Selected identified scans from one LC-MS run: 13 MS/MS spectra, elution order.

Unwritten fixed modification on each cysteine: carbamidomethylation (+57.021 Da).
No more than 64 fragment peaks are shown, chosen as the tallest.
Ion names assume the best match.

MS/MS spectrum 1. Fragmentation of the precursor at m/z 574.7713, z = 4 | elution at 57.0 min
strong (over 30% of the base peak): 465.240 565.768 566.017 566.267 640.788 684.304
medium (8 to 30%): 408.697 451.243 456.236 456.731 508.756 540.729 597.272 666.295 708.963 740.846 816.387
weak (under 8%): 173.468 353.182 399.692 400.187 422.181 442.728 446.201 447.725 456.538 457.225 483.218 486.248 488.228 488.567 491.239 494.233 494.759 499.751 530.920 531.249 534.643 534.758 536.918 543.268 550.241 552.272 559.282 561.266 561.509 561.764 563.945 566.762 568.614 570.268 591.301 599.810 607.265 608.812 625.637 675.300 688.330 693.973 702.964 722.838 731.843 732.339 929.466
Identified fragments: 422.181 -> y3 +CSR, 550.241 -> y4 +Q, 607.265 -> y5 +G, 483.218 -> y8^2 +RDS, 540.729 -> y9^2 +D, 597.272 -> y10^2 +L, 640.788 -> y11^2 +S, 684.304 -> y12^2 +S, 456.538 -> y12^3, 740.846 -> y13^2 +L, 494.233 -> y13^3, 536.918 -> y14^3 +Q, 559.282 -> b5, 688.330 -> b6 +E, 816.387 -> b7 +Q, 408.697 -> b7^2, 929.466 -> b8 +L, 465.240 -> b8^2, 508.756 -> b9^2 +S, 552.272 -> b10^2 +S, 608.812 -> b11^2 +L, 563.945 -> b15^3, 625.637 -> b17^3 +GQ, 675.300 -> y12-18^2, 731.843 -> y13-18^2, 732.339 -> y13-17^2, 399.692 -> b7-18^2, 400.187 -> b7-17^2, 456.236 -> b8-18^2, 456.731 -> b8-17^2, 499.751 -> b9-18^2, 543.268 -> b10-18^2, 599.810 -> b11-18^2, 570.268 -> p-18^4, 446.201 -> int. SRSD
Top candidate: LSRSDEQLSSLDRDSGQCSR [0.99]
Intensity explained: 65% | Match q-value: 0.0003 | Source protein: CRK SH3-binding GNRP (Rapgef1, Q3UHC1) | Observed mass: 2295.056 Da

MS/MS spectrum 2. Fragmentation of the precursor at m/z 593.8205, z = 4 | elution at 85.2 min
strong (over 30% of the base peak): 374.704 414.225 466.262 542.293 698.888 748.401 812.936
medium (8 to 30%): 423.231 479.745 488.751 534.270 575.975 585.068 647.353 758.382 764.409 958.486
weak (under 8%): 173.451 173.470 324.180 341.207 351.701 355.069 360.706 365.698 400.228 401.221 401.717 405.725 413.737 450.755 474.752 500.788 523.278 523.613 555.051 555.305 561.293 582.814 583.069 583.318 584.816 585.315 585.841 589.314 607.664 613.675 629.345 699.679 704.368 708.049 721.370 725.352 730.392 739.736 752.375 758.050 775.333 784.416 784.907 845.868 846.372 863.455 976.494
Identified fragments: 500.788 -> y8^2, 585.841 -> y10^2 +GL, 698.888 -> y12^2 +PE, 466.262 -> y12^3, 764.409 -> y13^2 +M, 812.936 -> y14^2 +P, 542.293 -> y14^3, 863.455 -> y15^2 +T, 575.975 -> y15^3, 613.675 -> y16^3 +L, 534.270 -> b5, 647.353 -> b6 +L, 324.180 -> b6^2, 748.401 -> b7 +T, 374.704 -> b7^2, 423.231 -> b8^2 +P, 976.494 -> b9 +M, 488.751 -> b9^2, 629.345 -> b6-18, 730.392 -> b7-18, 365.698 -> b7-18^2, 414.225 -> b8-18^2, 958.486 -> b9-18, 479.745 -> b9-18^2, 721.370 -> b14-18^2, 589.314 -> p-18^4
Top candidate: HPEAVLTPMPEGLSQQQVVRR [0.90]
Intensity explained: 82% | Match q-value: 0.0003 | Source protein: Rho guanine nucleotide exchange factor 10 (Arhgef10, Q8C033) | Observed mass: 2371.253 Da

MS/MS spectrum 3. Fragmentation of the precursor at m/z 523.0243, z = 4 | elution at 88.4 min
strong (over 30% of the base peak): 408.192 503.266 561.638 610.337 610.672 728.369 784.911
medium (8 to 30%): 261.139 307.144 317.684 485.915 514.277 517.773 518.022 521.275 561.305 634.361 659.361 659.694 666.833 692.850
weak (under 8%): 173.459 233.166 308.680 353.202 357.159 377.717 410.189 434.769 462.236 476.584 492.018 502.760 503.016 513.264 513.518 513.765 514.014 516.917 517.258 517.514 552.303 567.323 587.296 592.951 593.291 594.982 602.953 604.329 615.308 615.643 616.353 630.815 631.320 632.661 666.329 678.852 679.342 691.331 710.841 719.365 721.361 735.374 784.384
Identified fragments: 307.144 -> y2 +CK, 408.192 -> y3 +T, 521.275 -> y4 +L, 261.139 -> y4^2, 634.361 -> y5 +L, 317.684 -> y5^2, 353.202 -> y6^2 +A, 692.850 -> b12^2, 462.236 -> b12^3, 728.369 -> b13^2 +A, 485.915 -> b13^3, 784.911 -> b14^2 +L, 561.305 -> b15^3 +L, 594.982 -> b16^3 +T, 503.266 -> y4-18, 616.353 -> y5-18, 308.680 -> y5-18^2, 719.365 -> b13-18^2, 517.258 -> int. SLCR, 561.638 -> b15^3+i
Top candidate: VKLESLCRGPDEALLTCK [0.90]
Intensity explained: 60% | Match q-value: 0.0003 | Source protein: Tetratricopeptide repeat protein 7B (Ttc7b, E9Q6P5) | Observed mass: 2088.068 Da

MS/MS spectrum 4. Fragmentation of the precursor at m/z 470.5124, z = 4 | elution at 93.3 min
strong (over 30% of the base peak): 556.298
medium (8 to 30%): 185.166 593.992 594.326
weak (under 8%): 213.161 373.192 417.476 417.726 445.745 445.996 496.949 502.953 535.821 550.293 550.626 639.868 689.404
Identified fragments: 535.821 -> y9^2, 639.868 -> y11^2 +AH, 689.404 -> y12^2 +V, 502.953 -> y13^3 +E, 556.298 -> y14^3 +C, 417.476 -> y14^4, 593.992 -> y15^3 +I, 445.745 -> y15^4, 213.161 -> b2 +VI, 373.192 -> b3 +C, 185.166 -> a2, 417.726 -> y14^4+i, 445.996 -> y15^4+i, 594.326 -> y15^3+i
Top candidate: VICEVAHITLDRSPLR [0.90]
Intensity explained: 96% | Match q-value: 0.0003 | Observed mass: 1878.020 Da

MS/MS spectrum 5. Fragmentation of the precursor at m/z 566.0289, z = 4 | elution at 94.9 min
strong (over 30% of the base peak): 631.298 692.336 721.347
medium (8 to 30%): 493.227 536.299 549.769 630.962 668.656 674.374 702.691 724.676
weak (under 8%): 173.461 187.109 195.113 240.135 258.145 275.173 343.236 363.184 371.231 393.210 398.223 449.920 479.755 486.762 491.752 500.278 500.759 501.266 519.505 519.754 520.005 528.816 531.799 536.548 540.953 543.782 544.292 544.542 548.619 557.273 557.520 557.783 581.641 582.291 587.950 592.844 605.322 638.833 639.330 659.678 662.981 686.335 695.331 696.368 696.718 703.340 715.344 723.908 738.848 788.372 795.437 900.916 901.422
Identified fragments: 275.173 -> y2 +QK, 501.266 -> y4 +PE, 363.184 -> y6^2 +SH, 493.227 -> y8^2 +ME, 549.769 -> y9^2 +L, 631.298 -> y10^2 +Y, 695.331 -> y11^2 +Q, 738.848 -> y12^2 +S, 587.950 -> y14^3 +RE, 630.962 -> y15^3 +E, 668.656 -> y16^3 +L, 692.336 -> y17^3 +A, 519.505 -> y17^4, 721.347 -> y18^3 +S, 187.109 -> b2 +VS, 258.145 -> b3 +A, 371.231 -> b4 +L, 500.278 -> b5 +E, 393.210 -> b7^2 +RE, 500.759 -> b9^2 +SQ, 582.291 -> b10^2 +Y, 638.833 -> b11^2 +L, 662.981 -> b17^3, 240.135 -> b3-18, 491.752 -> b9-18^2, 343.236 -> a4, 519.754 -> y17^4+i, 520.005 -> y17^4+2i, 639.330 -> b11^2+i
Top candidate: VSALERESQYLMESHPEQK [0.99]
Intensity explained: 69% | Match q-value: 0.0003 | Source protein: Spectrin beta chain, erythrocytic (Sptb, P15508) | Observed mass: 2260.086 Da

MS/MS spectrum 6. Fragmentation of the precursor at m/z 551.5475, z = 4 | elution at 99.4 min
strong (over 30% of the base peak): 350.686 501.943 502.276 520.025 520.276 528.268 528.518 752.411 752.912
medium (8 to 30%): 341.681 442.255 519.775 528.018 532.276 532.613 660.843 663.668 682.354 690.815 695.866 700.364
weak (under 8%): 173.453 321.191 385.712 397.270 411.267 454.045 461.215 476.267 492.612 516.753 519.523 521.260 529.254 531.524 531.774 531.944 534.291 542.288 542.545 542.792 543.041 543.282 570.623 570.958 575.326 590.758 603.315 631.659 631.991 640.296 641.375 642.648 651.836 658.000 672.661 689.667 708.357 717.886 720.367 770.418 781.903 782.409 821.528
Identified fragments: 603.315 -> y5, 700.364 -> y6 +P, 350.686 -> y6^2, 660.843 -> y11^2, 781.903 -> y13^2 +EL, 641.375 -> b7, 321.191 -> b7^2, 770.418 -> b8 +E, 385.712 -> b8^2, 442.255 -> b9^2 +L, 695.866 -> b13^2, 752.411 -> b14^2 +L, 501.943 -> b14^3, 534.291 -> b15^3 +P, 682.354 -> y6-18, 341.681 -> y6-18^2, 651.836 -> y11-18^2, 502.276 -> b14^3+i, 752.912 -> b14^2+i, 782.409 -> y13^2+i
Top candidate: GRLGGTVELPCHLLPPTTER [0.90]
Intensity explained: 46% | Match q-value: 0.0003 | Source protein: Nectin-2 (Nectin2, P32507) | Observed mass: 2202.161 Da

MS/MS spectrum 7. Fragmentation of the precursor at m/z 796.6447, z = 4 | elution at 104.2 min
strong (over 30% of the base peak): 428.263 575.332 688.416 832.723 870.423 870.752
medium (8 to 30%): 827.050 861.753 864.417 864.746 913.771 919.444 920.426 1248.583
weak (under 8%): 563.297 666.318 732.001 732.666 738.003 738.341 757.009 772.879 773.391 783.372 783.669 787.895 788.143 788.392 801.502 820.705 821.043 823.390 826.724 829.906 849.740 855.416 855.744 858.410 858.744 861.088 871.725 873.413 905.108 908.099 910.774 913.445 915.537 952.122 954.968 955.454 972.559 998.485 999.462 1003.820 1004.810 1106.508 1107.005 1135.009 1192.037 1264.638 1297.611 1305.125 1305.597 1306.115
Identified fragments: 428.263 -> y4, 575.332 -> y5 +F, 688.416 -> y6 +I, 801.502 -> y7 +L, 915.537 -> y8 +N, 972.559 -> y9 +G, 772.879 -> b14^2, 829.906 -> b15^2 +N, 873.413 -> b16^2 +S, 1106.508 -> b20^2, 738.003 -> b20^3, 1135.009 -> b21^2 +G, 757.009 -> b21^3, 1192.037 -> b22^2 +N, 1248.583 -> b23^2 +L, 832.723 -> b23^3, 1305.125 -> b24^2 +I, 870.423 -> b24^3, 919.444 -> b25^3 +F, 1003.820 -> b28^3 +PGV, 864.417 -> b16-18^2, 738.341 -> b20^3+i, 870.752 -> b24^3+i, 1107.005 -> b20^2+i
Top candidate: MVRQPSRESTDGSINSYSSEGNLIFPGVR [0.90]
Intensity explained: 71% | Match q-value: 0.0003 | Source protein: Regulating synaptic membrane exocytosis protein 1 (Rims1, Q99NE5) | Observed mass: 3182.550 Da

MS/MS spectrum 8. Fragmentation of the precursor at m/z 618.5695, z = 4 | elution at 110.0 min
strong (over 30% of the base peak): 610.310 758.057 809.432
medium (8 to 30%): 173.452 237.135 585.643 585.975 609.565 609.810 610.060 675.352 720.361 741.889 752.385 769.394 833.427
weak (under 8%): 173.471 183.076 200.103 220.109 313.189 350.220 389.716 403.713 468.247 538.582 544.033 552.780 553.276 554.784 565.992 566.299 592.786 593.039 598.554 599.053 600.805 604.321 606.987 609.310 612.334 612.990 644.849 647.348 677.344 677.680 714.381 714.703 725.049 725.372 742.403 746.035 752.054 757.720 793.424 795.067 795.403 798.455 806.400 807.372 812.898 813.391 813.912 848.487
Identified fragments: 554.784 -> y8^2, 675.352 -> y10^2 +LQ, 769.394 -> y12^2 +ST, 833.427 -> y13^2 +Q, 677.344 -> y17^3, 720.361 -> y18^3 +E, 758.057 -> y19^3 +L, 600.805 -> y20^4 +Q, 200.103 -> b2 +AQ, 313.189 -> b3 +L, 403.713 -> b8^2, 183.076 -> b2-17, 552.780 -> b11-18^2, 553.276 -> b11-17^2, 609.310 -> b12-18^2, 609.810 -> b12-17^2, 610.310 -> b12-17^2+i, 677.680 -> y17^3+i
Top candidate: AQLEGHAVQSTLQSEEWFRVR [0.90]
Intensity explained: 49% | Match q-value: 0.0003 | Source protein: Neurofilament heavy polypeptide (Nefh, P19246) | Observed mass: 2470.249 Da

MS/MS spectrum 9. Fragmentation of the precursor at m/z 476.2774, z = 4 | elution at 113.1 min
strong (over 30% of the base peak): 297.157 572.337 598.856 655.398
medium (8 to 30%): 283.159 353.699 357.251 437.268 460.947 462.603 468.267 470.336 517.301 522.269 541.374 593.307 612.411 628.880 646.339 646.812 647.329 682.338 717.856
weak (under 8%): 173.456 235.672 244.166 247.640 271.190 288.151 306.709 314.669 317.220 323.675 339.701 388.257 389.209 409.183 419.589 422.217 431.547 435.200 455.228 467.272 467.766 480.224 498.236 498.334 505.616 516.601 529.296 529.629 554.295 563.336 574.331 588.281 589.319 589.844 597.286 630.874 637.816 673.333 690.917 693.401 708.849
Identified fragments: 317.220 -> y3 +GLK, 388.257 -> y4 +A, 517.301 -> y5 +E, 646.339 -> y6 +E, 323.675 -> y6^2, 563.336 -> y10^2, 598.856 -> y11^2 +A, 655.398 -> y12^2 +L, 437.268 -> y12^3, 690.917 -> y13^2 +A, 460.947 -> y13^3, 409.183 -> b4, 522.269 -> b5 +I, 593.307 -> b6 +A, 297.157 -> b6^2, 353.699 -> b7^2 +L, 467.272 -> b9^2 +AR, 572.337 -> b11^2 +PL, 628.880 -> b12^2 +I, 419.589 -> b12^3, 693.401 -> b13^2 +E, 462.603 -> b13^3, 505.616 -> b14^3 +E, 529.296 -> b15^3 +A, 314.669 -> y6-18^2, 288.151 -> b6-18^2, 529.629 -> b15^3+i
Top candidate: GHVDIALARPLIEEAGLK [0.99]
Intensity explained: 63% | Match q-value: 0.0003 | Source protein: WD repeat and FYVE domain-containing protein 3 (Wdfy3, Q6VNB8) | Observed mass: 1901.080 Da
Looks chimeric with: EHYTLIDHSPVAAILPK [z=4] - 244.166 -> y2, 357.251 -> y3, 470.336 -> y4, 541.374 -> y5, 612.411 -> y6

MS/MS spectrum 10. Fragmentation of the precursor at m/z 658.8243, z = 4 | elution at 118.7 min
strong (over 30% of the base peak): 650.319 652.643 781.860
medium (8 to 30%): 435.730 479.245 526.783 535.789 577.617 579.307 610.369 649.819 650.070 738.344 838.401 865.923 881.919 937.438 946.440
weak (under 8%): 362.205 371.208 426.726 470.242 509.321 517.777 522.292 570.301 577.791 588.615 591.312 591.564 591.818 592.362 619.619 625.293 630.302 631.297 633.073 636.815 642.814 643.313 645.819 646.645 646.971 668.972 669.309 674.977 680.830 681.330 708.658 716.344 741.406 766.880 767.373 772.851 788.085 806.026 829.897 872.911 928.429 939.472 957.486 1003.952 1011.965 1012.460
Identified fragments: 630.302 -> y10^2, 680.830 -> y11^2 +T, 738.344 -> y12^2 +D, 781.860 -> y13^2 +S, 838.401 -> y14^2 +L, 881.919 -> y15^2 +S, 946.440 -> y16^2 +E, 631.297 -> y16^3, 1011.965 -> y17^2 +M, 674.977 -> y17^3, 708.658 -> y18^3 +T, 509.321 -> b5, 610.369 -> b6 +T, 741.406 -> b7 +M, 371.208 -> b7^2, 435.730 -> b8^2 +E, 957.486 -> b9 +S, 479.245 -> b9^2, 535.789 -> b10^2 +L, 579.307 -> b11^2 +S, 636.815 -> b12^2 +D, 772.851 -> y13-18^2, 872.911 -> y15-18^2, 937.438 -> y16-18^2, 592.362 -> b6-18, 362.205 -> b7-18^2, 426.726 -> b8-18^2, 939.472 -> b9-18, 470.242 -> b9-18^2, 526.783 -> b10-18^2, 570.301 -> b11-18^2, 643.313 -> int. PLATME, 681.330 -> y11^2+i, 1012.460 -> y17^2+i
Top candidate: RAPLATMESLSDTESLYSFDSRR [0.90]
Intensity explained: 55% | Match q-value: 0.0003 | Source protein: Diacylglycerol lipase-alpha (Dagla, Q6WQJ1) | Observed mass: 2631.268 Da

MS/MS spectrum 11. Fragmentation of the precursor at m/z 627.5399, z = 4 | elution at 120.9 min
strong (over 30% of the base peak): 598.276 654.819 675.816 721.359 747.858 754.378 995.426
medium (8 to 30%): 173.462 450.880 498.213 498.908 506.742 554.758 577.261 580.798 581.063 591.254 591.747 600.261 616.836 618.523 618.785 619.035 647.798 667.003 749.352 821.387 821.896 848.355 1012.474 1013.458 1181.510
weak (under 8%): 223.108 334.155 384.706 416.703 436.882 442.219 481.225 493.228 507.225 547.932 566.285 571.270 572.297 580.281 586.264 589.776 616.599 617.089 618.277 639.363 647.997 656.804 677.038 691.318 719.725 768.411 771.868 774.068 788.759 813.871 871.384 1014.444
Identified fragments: 416.703 -> y7^2, 481.225 -> y8^2 +E, 554.758 -> y9^2 +F, 598.276 -> y10^2 +S, 654.819 -> y11^2 +L, 436.882 -> y11^3, 747.858 -> y12^2 +W, 498.908 -> y12^3, 821.387 -> y13^2 +F, 547.932 -> y13^3, 507.225 -> b8^2, 600.261 -> b9^2 +W, 656.804 -> b10^2 +L, 848.355 -> b7-18, 995.426 -> b8-18, 498.213 -> b8-18^2, 1181.510 -> b9-18, 591.254 -> b9-18^2, 591.747 -> b9-17^2, 647.798 -> b10-18^2, 691.318 -> b11-18^2, 334.155 -> int. FW, 821.896 -> y13^2+i
Top candidate: EQVHEDQFWLSFEGRPMEDK [0.90]
Intensity explained: 56% | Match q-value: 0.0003 | Source protein: Ubiquitin-like protein ISG15 (Isg15, Q64339) | Observed mass: 2506.130 Da

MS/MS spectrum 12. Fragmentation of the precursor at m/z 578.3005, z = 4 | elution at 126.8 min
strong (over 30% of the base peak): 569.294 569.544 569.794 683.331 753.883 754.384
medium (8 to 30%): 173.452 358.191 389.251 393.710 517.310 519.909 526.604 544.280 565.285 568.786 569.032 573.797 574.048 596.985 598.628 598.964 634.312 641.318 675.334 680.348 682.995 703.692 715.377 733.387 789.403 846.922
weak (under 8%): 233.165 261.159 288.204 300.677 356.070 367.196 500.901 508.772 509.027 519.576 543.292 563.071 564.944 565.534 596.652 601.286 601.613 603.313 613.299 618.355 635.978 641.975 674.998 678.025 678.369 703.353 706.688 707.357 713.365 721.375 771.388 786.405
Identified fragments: 288.204 -> y2 +IR, 389.251 -> y3 +T, 517.310 -> y4 +Q, 618.355 -> y5 +T, 733.387 -> y6 +D, 367.196 -> y6^2, 771.388 -> b6, 603.313 -> b10^2, 680.348 -> b12^2 +PG, 753.883 -> b13^2 +F, 789.403 -> b14^2 +A, 526.604 -> b14^3, 846.922 -> b15^2 +D, 564.944 -> b15^3, 598.628 -> b16^3 +T, 641.318 -> b17^3 +Q, 674.998 -> b18^3 +T, 300.677 -> y5-18^2, 715.377 -> y6-18, 358.191 -> y6-18^2, 786.405 -> y7-18, 393.710 -> y7-18^2, 544.280 -> y10-18^2, 713.365 -> y13-17^2, 573.797 -> p-18^4, 574.048 -> p-17^4, 598.964 -> b16^3+i, 675.334 -> b18^3+i, 754.384 -> b13^2+i
Top candidate: MEFHLIPHSLPGFADTQTIR [0.90]
Intensity explained: 44% | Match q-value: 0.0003 | Source protein: E3 ubiquitin-protein ligase DTX1 (Dtx1, Q61010) | Observed mass: 2309.173 Da

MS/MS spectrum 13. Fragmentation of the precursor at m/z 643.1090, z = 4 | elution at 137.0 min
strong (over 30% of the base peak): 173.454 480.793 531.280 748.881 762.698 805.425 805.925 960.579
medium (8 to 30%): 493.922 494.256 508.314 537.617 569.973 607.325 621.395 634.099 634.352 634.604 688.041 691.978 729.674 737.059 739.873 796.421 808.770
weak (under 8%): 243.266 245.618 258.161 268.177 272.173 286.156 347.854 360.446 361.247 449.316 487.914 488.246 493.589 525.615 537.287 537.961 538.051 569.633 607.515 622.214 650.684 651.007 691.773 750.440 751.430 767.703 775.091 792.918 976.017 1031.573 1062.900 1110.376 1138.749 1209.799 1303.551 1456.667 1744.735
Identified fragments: 361.247 -> y3 +ITK, 508.314 -> y4 +F, 621.395 -> y5 +I, 750.440 -> y6 +E, 960.579 -> y8 +PL, 480.793 -> y8^2, 748.881 -> b13^2, 805.425 -> b14^2 +L, 537.287 -> b14^3, 569.633 -> b15^3 +P, 607.325 -> b16^3 +L, 1031.573 -> b18^2 +EI, 688.041 -> b18^3, 737.059 -> b19^3 +F, 739.873 -> b13-18^2, 796.421 -> b14-18^2, 537.617 -> b14^3+i, 805.925 -> b14^2+i
Top candidate: VHITEQSRYPPSTLPLEIFITK [0.90]
Intensity explained: 53% | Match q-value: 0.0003 | Source protein: Protocadherin Fat 2 (Fat2, Q5F226) | Observed mass: 2568.407 Da

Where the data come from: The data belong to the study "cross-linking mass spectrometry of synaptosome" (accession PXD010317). The sample material stems from Mus musculus. Cross-linking mass spectrometry with the MS-cleavable cross-linker DSSO was used to map protein-protein interactions and complex architecture in synaptosome and microsome fractions from mouse hippocampus and cerebellum. Each preparation was fractionated by strong cation exchange and the later, higher-charged fractions were analysed by LC-MS. Synaptosomes/microsomes isolated by sucrose-gradient centrifugation, cross-linked with 1 mM DSSO, reduced, alkylated, Lys-C/trypsin digested, SCX fractionated; C18 reversed-phase LC on Orbitrap with CID-MS2-MS3-ETD-MS2 acquisition. Recorded for this sample: run type: fraction series; strain: C57BL/6; material: cerebellum; extract: synaptosome fraction; treatment: DSSO cross-linking; fraction: SCX fraction 19. Protein digestion was performed with trypsin. The measurements used LTQ Orbitrap Elite as the mass spectrometer and CID for fragmentation.